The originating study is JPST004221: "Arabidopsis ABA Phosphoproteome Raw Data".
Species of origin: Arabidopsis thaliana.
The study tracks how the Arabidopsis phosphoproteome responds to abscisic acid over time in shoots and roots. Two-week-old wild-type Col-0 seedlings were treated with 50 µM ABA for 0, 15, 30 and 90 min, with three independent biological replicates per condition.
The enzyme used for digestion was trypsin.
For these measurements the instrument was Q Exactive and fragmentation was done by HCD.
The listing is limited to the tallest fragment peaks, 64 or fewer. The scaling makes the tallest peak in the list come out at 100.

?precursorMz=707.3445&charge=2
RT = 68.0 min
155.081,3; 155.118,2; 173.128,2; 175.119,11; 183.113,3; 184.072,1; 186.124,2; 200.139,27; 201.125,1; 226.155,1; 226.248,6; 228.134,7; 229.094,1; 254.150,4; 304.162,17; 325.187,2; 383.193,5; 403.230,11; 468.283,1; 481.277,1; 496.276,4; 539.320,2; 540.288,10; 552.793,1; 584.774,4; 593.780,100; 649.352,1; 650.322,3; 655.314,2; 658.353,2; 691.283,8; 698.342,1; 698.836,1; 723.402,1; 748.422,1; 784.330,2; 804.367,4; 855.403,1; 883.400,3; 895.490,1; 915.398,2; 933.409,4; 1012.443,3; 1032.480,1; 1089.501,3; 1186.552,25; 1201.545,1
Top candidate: NLPGVELC[+47.9847]HVER
Match confidence: 90%
Mods: trioxidation on C8
Matched intensity: 86%
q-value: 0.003
Neutral mass: 1412.674 Da
Stretches of unproven order: none
Peak assignments:
* 175.119 = y1 +R
* 304.162 = y2 +E
* 403.230 = y3 +V
* 540.288 = y4 +H
* 691.283 = y5 +C[+47.9847]
* 804.367 = y6 +L
* 933.409 = y7 +E
* 1032.480 = y8 +V
* 1089.501 = y9 +G
* 1186.552 = y10 +P
* 593.780 = y10^2+
* 650.322 = y11^2+ +L
* 228.134 = b2 +NL
* 325.187 = b3 +P
* 481.277 = b5 +GV
* 723.402 = b7 +EL
* 915.398 = y7-H2O
* 584.774 = y10-H2O^2+
* 200.139 = a2
* 698.342 = precursor-H2O^2+
* 698.836 = precursor-NH3^2+
* 155.081 = internal PG
* 254.150 = internal PGV
* 383.193 = internal PGVE
* 496.276 = internal PGVEL